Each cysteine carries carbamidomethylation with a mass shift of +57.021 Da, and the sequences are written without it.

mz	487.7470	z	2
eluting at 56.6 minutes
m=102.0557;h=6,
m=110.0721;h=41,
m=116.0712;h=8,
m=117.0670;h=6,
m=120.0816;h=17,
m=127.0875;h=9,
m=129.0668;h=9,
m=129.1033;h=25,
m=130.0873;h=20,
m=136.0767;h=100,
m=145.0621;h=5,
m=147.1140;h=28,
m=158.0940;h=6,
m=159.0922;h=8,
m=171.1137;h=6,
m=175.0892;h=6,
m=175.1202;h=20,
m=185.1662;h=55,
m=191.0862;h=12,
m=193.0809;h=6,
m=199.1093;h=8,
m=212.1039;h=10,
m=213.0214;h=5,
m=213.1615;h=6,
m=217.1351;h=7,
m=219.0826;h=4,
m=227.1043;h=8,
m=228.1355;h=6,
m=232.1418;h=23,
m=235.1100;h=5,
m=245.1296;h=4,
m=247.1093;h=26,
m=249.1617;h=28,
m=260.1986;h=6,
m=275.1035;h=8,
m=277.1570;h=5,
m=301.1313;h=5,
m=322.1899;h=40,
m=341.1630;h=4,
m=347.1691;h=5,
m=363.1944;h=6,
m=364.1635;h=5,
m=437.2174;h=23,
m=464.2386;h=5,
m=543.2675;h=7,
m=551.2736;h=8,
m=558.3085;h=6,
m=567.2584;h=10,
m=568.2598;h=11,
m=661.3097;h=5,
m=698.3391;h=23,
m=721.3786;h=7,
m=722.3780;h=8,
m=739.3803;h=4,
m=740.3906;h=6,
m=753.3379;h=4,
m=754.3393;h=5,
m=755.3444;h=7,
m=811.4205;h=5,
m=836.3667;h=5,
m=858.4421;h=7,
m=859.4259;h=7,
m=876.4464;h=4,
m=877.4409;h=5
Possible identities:
  YLFSTSEK	very strong
Modifications: none; Theoretical neutral mass: 973.4757 Da; Source protein: Heparanase (A0A8R1WL61); Protein positions: 49-56; Taxon: Bombyx mori; Neutral mass: 973.479 Da
Identified fragments:
147.11	y1
363.19	y3
464.24	y4
551.27	y5
698.34	y6
811.42	y7
277.16	b2
129.10	y1-H2O
130.09	y1-NH3
341.16	y6-NH3++
249.16	a2
102.06	imm(E)
120.08	imm(F)
136.08	imm(Y)

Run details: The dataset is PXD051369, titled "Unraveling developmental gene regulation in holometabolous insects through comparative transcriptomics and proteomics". Source organism: Bombyx mori. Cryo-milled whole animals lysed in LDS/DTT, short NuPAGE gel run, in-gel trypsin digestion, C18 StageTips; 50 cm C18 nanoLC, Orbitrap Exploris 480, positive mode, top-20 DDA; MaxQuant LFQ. Recorded for this sample: material: whole animal; time: egg, freshly laid (white); stage: egg. The proteins had been digested by trypsin. Acquisition details: instrument Orbitrap Exploris 480, fragmentation HCD.